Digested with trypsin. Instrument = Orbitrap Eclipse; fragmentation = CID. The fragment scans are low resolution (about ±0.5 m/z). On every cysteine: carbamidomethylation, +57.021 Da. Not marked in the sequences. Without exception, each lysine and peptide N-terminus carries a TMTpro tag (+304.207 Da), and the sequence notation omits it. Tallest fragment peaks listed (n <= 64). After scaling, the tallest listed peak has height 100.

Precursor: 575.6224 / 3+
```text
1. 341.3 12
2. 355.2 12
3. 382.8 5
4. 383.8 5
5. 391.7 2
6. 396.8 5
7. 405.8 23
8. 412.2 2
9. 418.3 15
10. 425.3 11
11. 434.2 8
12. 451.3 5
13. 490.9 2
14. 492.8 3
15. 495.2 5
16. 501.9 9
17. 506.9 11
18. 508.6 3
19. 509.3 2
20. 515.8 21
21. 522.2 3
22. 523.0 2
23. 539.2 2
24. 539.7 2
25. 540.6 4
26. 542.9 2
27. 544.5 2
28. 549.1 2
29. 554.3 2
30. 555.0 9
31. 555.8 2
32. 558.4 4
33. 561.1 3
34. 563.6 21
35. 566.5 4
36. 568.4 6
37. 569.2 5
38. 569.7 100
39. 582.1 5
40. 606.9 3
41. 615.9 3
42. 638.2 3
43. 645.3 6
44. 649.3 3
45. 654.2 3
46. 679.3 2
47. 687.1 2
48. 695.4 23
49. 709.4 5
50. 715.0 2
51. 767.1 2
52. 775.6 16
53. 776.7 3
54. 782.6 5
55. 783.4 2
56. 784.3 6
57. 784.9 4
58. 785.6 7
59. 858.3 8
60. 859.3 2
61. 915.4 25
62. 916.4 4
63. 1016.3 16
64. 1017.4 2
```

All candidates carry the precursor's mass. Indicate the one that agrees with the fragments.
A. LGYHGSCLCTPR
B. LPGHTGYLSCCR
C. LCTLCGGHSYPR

Which one? B, LPGHTGYLSCCR. Compare the matched b and y ions: 6 for A, 16 for B and 5 for C.

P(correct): 99%
Explained peaks:
- prec-H2O+++, 569.7
- y7, 915.4
- y5, 695.4
- b5++, 405.8
- b7++, 515.8
- b8-H2O++, 563.6
- y8, 1016.3
- b1, 418.3
- b4++, 355.2
- b7-H2O++, 506.9
- b6-H2O++, 425.3
- b6++, 434.2
- y6, 858.3
- y4, 582.1
- b4, 709.4
- y3, 495.2
- y7 M+1, 916.4
- b9++, 615.9
- y8 M+1, 1017.4
- y6 M+1, 859.3